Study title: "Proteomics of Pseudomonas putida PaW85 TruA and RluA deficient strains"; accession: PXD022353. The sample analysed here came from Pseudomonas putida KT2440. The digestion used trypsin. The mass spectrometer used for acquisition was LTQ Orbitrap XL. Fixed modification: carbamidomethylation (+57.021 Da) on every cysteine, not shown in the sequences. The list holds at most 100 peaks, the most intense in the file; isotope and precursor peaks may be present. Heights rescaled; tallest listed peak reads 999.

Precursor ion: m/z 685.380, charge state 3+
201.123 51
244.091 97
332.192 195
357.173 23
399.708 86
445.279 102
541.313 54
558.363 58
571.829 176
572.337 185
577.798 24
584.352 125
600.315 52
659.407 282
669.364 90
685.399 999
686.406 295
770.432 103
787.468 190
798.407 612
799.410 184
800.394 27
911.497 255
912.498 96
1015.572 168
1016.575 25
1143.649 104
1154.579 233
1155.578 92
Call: AARLEQEIQDLQTLINAK
Reliability: 99%
Elemental formula: C88H152N26O30
Calculated mass: 2053.1168 Da
Bonds covered: 11 of 17
Taxon: Pseudomonas putida
Marked peaks: [(798.407, "b7"), (659.407, "y6"), (911.497, "b8"), (1154.579, "b10"), (332.192, "y3"), (787.468, "y7"), (799.410, "b7 isotope"), (1015.572, "y9"), (1143.649, "y10"), (770.432, "y7-NH3"), (445.279, "y4"), (244.091, "int QD"), (912.498, "b8 isotope"), (1155.578, "b10 isotope"), (669.364, "b6"), (399.708, "b7^2+"), (558.363, "y5"), (541.313, "b5"), (201.123, "y2-NH3"), (1016.575, "y9 isotope"), (577.798, "b10^2+")]